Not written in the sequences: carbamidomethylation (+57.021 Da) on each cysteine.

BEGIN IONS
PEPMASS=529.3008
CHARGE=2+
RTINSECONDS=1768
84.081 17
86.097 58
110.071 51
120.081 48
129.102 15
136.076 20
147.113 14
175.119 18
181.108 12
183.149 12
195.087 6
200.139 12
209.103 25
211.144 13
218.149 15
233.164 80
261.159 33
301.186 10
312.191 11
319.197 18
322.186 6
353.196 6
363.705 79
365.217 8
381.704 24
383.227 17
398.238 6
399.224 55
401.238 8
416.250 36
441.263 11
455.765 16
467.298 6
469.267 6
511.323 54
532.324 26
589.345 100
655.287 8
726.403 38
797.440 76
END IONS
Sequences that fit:
1. FIAHGPLFR: high, 99%
PTMs: none
Chemical formula: C52H76N14O10
Monoisotopic mass: 1056.5869 Da
Error: +0.2 ppm
Bonds covered: 7 of 8
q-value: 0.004
Neutral mass: 1056.587 Da
Peptide ends: one end was not made by the enzyme
Order not shown by the fragments: P6-L7
Fragment matches:
| m/z | ion |
|---|---|
| 86.10 | imm(L/I) |
| 110.07 | imm(H) |
| 120.08 | imm(F) |
| 175.12 | y1 |
| 181.11 | int. AH-CO |
| 183.15 | int. PL-CO |
| 195.09 | int. HG |
| 209.10 | int. AH |
| 211.14 | int. PL |
| 233.16 | a2 |
| 261.16 | b2 |
| 322.19 | y2 |
| 363.71 | y6++ |
| 399.22 | y7++ |
| 455.77 | y8++ |
| 532.32 | y4 |
| 589.35 | y5 |
| 726.40 | y6 |
| 797.44 | y7 |

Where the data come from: Salivary glands of four mature females per species dissected, sonicated in extraction buffer, centrifuged; reduced, alkylated, 2D Clean-Up Kit, in-solution trypsin digestion; nanoLC-ESI Q Exactive Plus, positive mode. Recorded for this sample: material: salivary glands (mature females); extract: soluble protein, trypsin digest. Proteolytic enzyme: trypsin. Recorded on Q Exactive Plus.